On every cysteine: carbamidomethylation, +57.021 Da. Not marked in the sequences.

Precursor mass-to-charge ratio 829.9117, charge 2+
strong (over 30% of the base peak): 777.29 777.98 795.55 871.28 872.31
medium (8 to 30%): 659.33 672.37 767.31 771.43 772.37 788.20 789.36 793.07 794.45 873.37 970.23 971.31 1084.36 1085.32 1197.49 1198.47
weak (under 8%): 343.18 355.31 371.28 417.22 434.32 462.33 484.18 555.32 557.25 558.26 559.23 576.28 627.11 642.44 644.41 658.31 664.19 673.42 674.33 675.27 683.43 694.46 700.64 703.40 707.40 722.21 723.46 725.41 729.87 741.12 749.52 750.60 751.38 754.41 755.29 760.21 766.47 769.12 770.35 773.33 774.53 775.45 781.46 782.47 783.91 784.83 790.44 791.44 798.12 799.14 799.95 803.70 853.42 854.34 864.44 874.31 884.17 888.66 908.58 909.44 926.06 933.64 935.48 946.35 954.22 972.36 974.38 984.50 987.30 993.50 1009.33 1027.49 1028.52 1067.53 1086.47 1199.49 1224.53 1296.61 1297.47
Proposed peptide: FSGAVLNVPDTSDNSK(+8)
Assignment confidence: 99%
Other contenders: none in contention
Mods: a heavy SILAC label on K16; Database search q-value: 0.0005; Measured neutral mass: 1657.809 Da; Residues whose order the peaks leave open: F1-A4, P9-D10, T11-K16
Labelled peaks:
871.28  y8
872.31  y8 isotope
1084.36  y10
788.20  b8
970.23  y9
1197.49  y11
1085.32  y10 isotope
771.43  b8-NH3
672.37  b7-NH3
1198.47  y11 isotope
659.33  y6
772.37  b8-NH3 isotope
673.42  b7-NH3 isotope
1296.61  y12
1297.47  y12 isotope
557.25  b6-H2O

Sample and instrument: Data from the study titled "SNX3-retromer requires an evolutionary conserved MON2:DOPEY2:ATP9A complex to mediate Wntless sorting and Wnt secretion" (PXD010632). Source species: Homo sapiens. The sample: strain: RPE-1; material: cell lysate; extract: GFP nanotrap immunoprecipitation; silac channels: GFP (light), GFP-SNX3 (medium), GFP-SNX12 (heavy). The proteins had been digested by trypsin. These are CID spectra acquired on LTQ Orbitrap Velos. Fragment masses are of low resolution, good to about 0.5 m/z.